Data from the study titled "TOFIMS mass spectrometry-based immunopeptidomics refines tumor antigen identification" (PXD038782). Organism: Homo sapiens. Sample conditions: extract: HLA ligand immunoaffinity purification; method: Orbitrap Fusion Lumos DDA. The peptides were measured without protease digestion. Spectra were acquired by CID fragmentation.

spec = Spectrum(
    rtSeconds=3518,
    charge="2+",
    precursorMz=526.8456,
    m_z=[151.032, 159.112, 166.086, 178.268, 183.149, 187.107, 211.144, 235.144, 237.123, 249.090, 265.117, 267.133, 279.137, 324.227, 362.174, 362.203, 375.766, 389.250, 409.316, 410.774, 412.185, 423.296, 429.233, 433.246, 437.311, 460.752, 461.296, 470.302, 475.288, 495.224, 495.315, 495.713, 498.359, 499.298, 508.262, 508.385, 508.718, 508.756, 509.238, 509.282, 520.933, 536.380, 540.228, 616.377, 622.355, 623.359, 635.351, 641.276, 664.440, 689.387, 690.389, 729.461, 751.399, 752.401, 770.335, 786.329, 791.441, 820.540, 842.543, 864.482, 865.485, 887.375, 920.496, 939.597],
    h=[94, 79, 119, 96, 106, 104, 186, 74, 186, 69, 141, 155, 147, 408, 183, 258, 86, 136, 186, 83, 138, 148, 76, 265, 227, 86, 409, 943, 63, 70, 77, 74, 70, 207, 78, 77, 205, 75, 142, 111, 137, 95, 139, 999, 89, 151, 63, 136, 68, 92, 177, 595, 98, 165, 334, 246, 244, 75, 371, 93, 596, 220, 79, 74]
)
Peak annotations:
389.250 y3
616.377 y5
729.461 y6
842.543 y7
939.597 y8
470.302 y8++
211.144 b2
324.227 b3
437.311 b4
536.380 b5
664.440 b6
820.540 b7
410.774 b7++
461.296 b8++
499.298 y4-H2O
183.149 a2
409.316 a4
508.385 a5
423.296 internal PLLV
Candidate: LPLLVQRTI - 99%
Chemical formula: C49H89N13O12
Monoisotopic mass: 1051.6754 Da
Cleavages seen: 8 of 8
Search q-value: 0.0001
Neutral mass: 1051.677 Da
Looks chimeric with: SVLEFLSQK (2+), giving b2 187.107, y3 362.203, b4 429.233, y4 475.288, y5 622.355, b6 689.387, y6 751.399, y7 864.482